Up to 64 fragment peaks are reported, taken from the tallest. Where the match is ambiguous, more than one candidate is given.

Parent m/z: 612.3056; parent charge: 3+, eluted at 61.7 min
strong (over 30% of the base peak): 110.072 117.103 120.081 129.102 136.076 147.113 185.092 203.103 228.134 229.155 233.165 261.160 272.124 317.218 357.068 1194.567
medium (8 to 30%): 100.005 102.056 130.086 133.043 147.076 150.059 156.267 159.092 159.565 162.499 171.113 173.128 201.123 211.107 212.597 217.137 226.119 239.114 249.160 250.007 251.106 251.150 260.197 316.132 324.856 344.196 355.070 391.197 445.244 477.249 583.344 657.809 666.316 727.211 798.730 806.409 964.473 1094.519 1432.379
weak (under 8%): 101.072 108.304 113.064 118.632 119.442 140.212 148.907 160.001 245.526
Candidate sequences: {"VQYIHTEASESLC(cam)GLK": 0.99}
Mods: carbamidomethylation on C13 | Chemical formula: C79H127N21O27S | Calculated mass: 1833.8931 Da | Error: +1.0 ppm | Cleavages seen: 10 of 15 | Protein: Metalloproteinase inhibitor 3 (TIMP3, P35625) | Residues: 79-94 | Specificity: one end was not made by the enzyme | Stretches of unproven order: V1-Q2, T6-E7, A8-S9, E10-L12
Fragment ions: y1 147.113, y2 260.197, y3 317.218, y4 477.249, y7 806.409, y9 964.473, y11 1194.567, y12 2+ 666.316, b2 228.134, b3 391.197, y1-H2O 129.102, y1-NH3 130.086, y12-NH3 2+ 657.809, b2-NH3 211.107, imm(Q) 101.072, imm(E) 102.056, imm(H) 110.072, imm(C(cam)) 133.043, imm(Y) 136.076

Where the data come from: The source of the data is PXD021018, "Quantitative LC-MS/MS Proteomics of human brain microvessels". Taxon: Homo sapiens. Digestion was done with trypsin. Fragmentation: HCD; instrument: Q Exactive HF.